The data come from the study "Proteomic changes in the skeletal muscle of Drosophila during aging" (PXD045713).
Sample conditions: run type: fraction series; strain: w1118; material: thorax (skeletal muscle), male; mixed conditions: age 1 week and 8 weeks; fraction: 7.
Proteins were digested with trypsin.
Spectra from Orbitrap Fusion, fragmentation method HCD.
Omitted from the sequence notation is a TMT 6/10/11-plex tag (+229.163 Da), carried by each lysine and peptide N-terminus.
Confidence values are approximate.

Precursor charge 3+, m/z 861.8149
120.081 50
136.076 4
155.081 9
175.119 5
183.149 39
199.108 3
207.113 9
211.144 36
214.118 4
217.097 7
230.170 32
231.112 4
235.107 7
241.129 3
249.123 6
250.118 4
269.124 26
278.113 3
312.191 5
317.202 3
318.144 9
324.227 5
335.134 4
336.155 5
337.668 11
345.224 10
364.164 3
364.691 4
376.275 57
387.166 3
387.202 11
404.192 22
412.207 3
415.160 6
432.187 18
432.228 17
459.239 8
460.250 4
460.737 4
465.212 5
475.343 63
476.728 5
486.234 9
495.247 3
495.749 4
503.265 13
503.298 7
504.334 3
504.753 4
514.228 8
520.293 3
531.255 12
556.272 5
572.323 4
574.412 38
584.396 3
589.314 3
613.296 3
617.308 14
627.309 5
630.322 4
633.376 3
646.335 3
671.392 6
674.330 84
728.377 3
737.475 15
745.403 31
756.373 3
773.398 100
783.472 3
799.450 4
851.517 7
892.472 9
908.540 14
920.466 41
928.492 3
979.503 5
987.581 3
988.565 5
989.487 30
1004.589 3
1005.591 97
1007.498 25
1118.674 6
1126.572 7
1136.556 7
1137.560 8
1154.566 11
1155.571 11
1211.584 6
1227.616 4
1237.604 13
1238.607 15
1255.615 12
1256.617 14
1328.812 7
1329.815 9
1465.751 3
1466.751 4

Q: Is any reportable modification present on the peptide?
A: None.

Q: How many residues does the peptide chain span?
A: 20 amino acid residues.

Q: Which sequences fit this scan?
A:
  SDANGVFSFTPIIPGNYVVK (99%)

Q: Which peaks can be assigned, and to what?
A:
| m/z | ion |
|---|---|
| 376.28 | y1 |
| 475.34 | y2 |
| 574.41 | y3 |
| 737.48 | y4 |
| 851.52 | y5 |
| 908.54 | y6 |
| 1005.59 | y7 |
| 503.30 | y7++ |
| 1118.67 | y8 |
| 1328.81 | y10 |
| 317.20 | b1 |
| 432.23 | b2 |
| 503.27 | b3 |
| 617.31 | b4 |
| 674.33 | b5 |
| 773.40 | b6 |
| 920.47 | b7 |
| 1007.50 | b8 |
| 1154.57 | b9 |
| 1255.62 | b10 |
| 1465.75 | b12 |
| 988.57 | y7-NH3 |
| 756.37 | b6-NH3 |
| 989.49 | b8-H2O |
| 1136.56 | b9-H2O |
| 1237.60 | b10-H2O |
| 589.31 | a4 |
| 646.34 | a5 |
| 745.40 | a6 |
| 892.47 | a7 |
| 979.50 | a8 |
| 1126.57 | a9 |
| 1227.62 | a10 |
| 155.08 | internal PG |
| 183.15 | internal PI-CO |
| 199.11 | internal TP |
| 207.11 | internal FS-CO |
| 211.14 | internal PI |
| 217.10 | internal FS-H2O |
| 231.11 | internal FT-H2O |
| 235.11 | internal FS |
| 249.12 | internal FT |
| 250.12 | internal NY-CO |
| 269.12 | internal PGN |
| 278.11 | internal NY |
| 312.19 | internal TPI |
| 318.14 | internal SFT-H2O |
| 324.23 | internal PII |
| 335.13 | internal GNY |
| 336.16 | internal SFT |
| 432.19 | internal PGNY |
| 531.26 | internal PGNYV |
| 630.32 | internal PGNYVV |
| 120.08 | imm. F |
| 136.08 | imm. Y |
| 230.17 | tag ion |
| 1137.56 | b9-H2O iso1 |
| 1155.57 | b9 iso1 |
| 1238.61 | b10-H2O iso1 |
| 1256.62 | b10 iso1 |
| 1329.82 | y10 iso1 |
| 1466.75 | b12 iso1 |